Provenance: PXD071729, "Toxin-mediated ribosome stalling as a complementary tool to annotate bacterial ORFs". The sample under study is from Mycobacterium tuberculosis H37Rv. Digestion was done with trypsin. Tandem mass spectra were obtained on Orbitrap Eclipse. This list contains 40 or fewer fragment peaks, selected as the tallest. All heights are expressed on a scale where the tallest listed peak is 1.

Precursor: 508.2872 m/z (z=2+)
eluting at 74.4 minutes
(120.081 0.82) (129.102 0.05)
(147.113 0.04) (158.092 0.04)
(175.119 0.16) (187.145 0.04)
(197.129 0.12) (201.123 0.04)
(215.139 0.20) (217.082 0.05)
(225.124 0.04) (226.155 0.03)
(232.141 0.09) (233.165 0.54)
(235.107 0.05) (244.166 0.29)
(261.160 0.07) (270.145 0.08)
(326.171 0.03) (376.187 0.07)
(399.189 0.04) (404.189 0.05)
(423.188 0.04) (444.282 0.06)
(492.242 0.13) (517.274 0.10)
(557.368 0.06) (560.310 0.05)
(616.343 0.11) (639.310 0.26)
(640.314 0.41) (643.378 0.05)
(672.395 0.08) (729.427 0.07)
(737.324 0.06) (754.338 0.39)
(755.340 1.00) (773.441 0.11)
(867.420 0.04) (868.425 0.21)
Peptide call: ELTDLSLPK
Certainty: 0.90
Formula: C45H78N10O16 | Calculated mass: 1014.5597 Da | Precursor error: +0.1 ppm | Matched intensity: 16% | Bond coverage: 6 of 8 | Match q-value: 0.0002 | Protein match: Chromosomal replication initiator protein DnaA (dnaA, P9WNW3) | Precursor neutral mass: 1014.560 Da
Fragment annotation: 129.102 [y1-H2O+], 147.113 [y1+], 215.139 [a2+], 225.124 [b2-H2O+], 226.155 [y2-H2O+], 244.166 [y2+], 326.171 [b3-H2O+], 444.282 [y4+], 557.368 [y5+], 672.395 [y6+], 773.441 [y7+]
Likely also present: FLDFSTER (2+), giving 175.119 [y1+], 261.160 [b2+], 376.187 [b3+], 492.242 [y4+], 639.310 [y5+], 754.338 [y6+], 867.420 [y7+]